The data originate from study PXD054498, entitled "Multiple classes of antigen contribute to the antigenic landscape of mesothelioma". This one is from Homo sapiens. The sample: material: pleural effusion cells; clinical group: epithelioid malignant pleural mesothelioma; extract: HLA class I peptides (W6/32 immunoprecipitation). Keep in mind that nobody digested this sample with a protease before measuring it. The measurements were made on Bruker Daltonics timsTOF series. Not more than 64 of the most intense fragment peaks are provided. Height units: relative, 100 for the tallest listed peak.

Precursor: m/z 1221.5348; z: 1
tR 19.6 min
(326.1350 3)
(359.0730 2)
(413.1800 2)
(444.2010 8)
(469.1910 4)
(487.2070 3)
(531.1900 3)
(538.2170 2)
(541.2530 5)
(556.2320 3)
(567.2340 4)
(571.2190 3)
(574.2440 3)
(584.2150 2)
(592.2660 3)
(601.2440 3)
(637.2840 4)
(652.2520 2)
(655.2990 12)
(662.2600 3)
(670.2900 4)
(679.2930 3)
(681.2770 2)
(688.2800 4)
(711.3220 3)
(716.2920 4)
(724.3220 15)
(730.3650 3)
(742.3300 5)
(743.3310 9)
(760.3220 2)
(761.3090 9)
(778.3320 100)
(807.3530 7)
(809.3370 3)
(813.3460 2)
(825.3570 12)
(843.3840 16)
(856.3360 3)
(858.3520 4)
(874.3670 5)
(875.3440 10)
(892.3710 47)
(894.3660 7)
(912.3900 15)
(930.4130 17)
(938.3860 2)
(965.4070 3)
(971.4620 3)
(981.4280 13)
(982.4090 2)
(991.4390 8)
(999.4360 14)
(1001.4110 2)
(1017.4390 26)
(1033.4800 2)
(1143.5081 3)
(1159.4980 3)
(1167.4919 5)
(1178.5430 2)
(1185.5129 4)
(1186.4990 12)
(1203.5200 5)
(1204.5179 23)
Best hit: ETVNPNSTSSW [confident, 99%]
Formula: C51H76N14O21; Calculated monoisotopic mass: 1220.5309 Da; Error: -2.8 ppm; Explained intensity: 68%; Backbone bonds with an ion: 9 of 10; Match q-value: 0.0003; From protein: Mitogen-activated protein kinase kinase kinase kinase 3 (MAP4K3, Q8IVH8); Stretches of unproven order: E1-T2
Peak identities: 567.2340: y5 | 681.2770: y6 | 778.3320: y7 | 892.3710: y8 | 991.4390: y9 | 444.2010: b4 | 541.2530: b5 | 655.2990: b6 | 742.3300: b7 | 843.3840: b8 | 930.4130: b9 | 1017.4390: b10 | 760.3220: y7-H2O | 761.3090: y7-NH3 | 874.3670: y8-H2O | 875.3440: y8-NH3 | 637.2840: b6-H2O | 724.3220: b7-H2O | 825.3570: b8-H2O | 912.3900: b9-H2O | 999.4360: b10-H2O | 1203.5200: prec-H2O | 413.1800: int NPNS | 487.2070: int PNSTS | 574.2440: int PNSTSS